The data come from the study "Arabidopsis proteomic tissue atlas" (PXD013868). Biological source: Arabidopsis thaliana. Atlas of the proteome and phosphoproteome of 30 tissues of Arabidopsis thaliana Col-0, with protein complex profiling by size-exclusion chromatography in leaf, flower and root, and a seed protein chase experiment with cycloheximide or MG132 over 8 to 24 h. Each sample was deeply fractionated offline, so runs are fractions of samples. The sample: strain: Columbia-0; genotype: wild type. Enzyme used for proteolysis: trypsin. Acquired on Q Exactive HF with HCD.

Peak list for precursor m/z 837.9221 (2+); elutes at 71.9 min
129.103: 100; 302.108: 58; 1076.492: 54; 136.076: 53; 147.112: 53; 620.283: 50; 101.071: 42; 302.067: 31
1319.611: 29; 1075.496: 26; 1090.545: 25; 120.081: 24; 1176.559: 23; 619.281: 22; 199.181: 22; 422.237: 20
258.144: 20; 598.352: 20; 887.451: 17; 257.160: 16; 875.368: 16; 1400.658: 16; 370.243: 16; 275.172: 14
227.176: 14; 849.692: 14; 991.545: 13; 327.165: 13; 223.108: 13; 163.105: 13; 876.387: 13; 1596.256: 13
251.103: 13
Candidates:
#1 KGLAEVYEAEYFQK (very high)
PTMs: none
Precursor error: -0.3 ppm
Share of listed intensity explained: 50%
Bond coverage: 7 of 13
Precursor neutral mass: 1673.830 Da
Stretches of unproven order: K1-A4, Y7-E10
Peak annotations: y1 = 147.112, y2 = 275.172, y3 = 422.237, y9 = 1176.559, b4 = 370.243, b6 = 598.352, b10 = 1090.545, b12 = 1400.658, y1-18 = 129.103, y2-18 = 257.160, y2-17 = 258.144, Imm-Q = 101.071, Imm-F = 120.081, Imm-Y = 136.076